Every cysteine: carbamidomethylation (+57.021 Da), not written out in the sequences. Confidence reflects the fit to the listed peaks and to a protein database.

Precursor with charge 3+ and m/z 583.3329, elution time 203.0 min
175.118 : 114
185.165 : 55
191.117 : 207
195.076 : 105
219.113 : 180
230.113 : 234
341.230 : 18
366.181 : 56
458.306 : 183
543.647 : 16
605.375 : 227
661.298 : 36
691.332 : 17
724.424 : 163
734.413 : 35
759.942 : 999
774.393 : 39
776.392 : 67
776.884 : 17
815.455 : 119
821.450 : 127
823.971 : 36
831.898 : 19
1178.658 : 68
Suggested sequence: TQALRPIFSEFGLIR
Confidence: 0.99
Modifications: none
Elemental formula: C81H130N22O21
Precursor error: -0.7 ppm
Explained intensity: 74%
Source protein: Adenylosuccinate lyase (purB, Q88FR7)
Species: Pseudomonas putida
Precursor neutral mass: 1746.977 Da
Stretches of unproven order: L4-R5, P6-F8, G12-I14
Fragment assignments: 175.12 -> y1, 230.11 -> b2, 341.23 -> int ALR, 458.31 -> y4, 605.38 -> y5, 724.42 -> y12^2, 734.41 -> y6, 759.94 -> y13^2, 815.46 -> y14-NH3^2, 821.45 -> y7, 823.97 -> y14^2, 1178.66 -> y10

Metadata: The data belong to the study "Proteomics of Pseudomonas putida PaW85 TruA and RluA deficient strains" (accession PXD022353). Sample: Pseudomonas putida KT2440. Sample conditions: strain: PaW85 (KT2440 isogenic); material: whole cells; genotype: wild type; medium: M9 glucose + casamino acids; time: mid-log phase. The protein sample was treated with trypsin for digestion. Acquisition instrument: LTQ Orbitrap XL.